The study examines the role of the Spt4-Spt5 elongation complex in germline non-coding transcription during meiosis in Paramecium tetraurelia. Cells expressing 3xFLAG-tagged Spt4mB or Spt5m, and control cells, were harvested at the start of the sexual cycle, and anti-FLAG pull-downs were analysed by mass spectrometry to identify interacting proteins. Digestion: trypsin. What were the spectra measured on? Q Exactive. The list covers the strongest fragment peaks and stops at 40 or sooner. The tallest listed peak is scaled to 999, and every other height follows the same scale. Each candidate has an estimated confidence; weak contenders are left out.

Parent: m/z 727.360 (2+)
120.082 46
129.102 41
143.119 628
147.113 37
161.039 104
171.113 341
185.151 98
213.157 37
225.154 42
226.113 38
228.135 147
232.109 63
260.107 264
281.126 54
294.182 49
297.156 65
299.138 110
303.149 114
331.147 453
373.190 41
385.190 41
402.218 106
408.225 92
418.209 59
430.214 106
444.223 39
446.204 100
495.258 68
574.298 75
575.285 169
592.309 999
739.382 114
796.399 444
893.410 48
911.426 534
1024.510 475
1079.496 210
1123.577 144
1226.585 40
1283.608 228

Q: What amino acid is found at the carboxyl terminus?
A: Lysine (K).

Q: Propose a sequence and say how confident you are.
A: AVGCVIDGFPSNFK
Confidence: 0.99

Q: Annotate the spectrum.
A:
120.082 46 F immonium
129.102 41 y1-H2O
143.119 628 a2
147.113 37 y1
161.039 104 int GC
171.113 341 b2
185.151 98 none
213.157 37 none
225.154 42 none
226.113 38 none
228.135 147 b3
232.109 63 none
260.107 264 int VGC
281.126 54 none
294.182 49 y2
297.156 65 none
299.138 110 none
303.149 114 a4
331.147 453 b4
373.190 41 int GCVI
385.190 41 none
402.218 106 a5
408.225 92 y3
418.209 59 none
430.214 106 b5
444.223 39 none
446.204 100 int FPSN
495.258 68 y4
574.298 75 y5-H2O
575.285 169 y5-NH3
592.309 999 y5
739.382 114 y6
796.399 444 y7
893.410 48 y8-H2O
911.426 534 y8
1024.510 475 y9
1079.496 210 none
1123.577 144 y10
1226.585 40 y11
1283.608 228 y12

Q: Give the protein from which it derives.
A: chorismate synthase (GSPATT00016892001, A0DHI8), residues 20 to 33.